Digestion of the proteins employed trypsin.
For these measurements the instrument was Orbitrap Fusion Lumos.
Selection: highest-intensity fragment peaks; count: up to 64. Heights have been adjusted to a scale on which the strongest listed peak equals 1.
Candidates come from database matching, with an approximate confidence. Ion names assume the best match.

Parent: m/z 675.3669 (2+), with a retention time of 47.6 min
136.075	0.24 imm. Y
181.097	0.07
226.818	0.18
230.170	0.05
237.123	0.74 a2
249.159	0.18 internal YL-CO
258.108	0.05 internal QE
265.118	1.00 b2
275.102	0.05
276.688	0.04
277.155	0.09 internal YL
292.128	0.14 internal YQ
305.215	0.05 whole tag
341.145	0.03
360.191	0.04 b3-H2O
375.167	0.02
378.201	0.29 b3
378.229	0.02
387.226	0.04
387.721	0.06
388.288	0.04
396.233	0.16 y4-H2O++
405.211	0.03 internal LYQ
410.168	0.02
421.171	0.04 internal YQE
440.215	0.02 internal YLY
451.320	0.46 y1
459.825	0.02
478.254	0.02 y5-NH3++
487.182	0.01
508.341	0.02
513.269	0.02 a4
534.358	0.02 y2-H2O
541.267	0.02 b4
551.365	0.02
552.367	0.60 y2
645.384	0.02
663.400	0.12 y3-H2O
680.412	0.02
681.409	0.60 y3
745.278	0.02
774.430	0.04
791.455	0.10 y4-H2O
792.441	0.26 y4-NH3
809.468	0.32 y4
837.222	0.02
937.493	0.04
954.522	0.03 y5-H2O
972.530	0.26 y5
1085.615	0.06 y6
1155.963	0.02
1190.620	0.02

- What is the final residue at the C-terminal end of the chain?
  K = lysine.

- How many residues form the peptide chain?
  8 residues in total.

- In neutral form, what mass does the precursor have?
  From (m/z − 1.00728) × 2 we get 1348.719 Da.

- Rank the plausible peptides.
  {"TYLYQETK[TMTpro]": "very high, 99%"}

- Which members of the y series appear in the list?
  y1, y2, y3, y4, y5 and y6.

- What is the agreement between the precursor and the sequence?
  The mass error is -0.5 ppm, as the calculated m/z is 675.3672.

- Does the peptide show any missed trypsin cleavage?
  No missed cleavages.

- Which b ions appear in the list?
  b2, b3 and b4.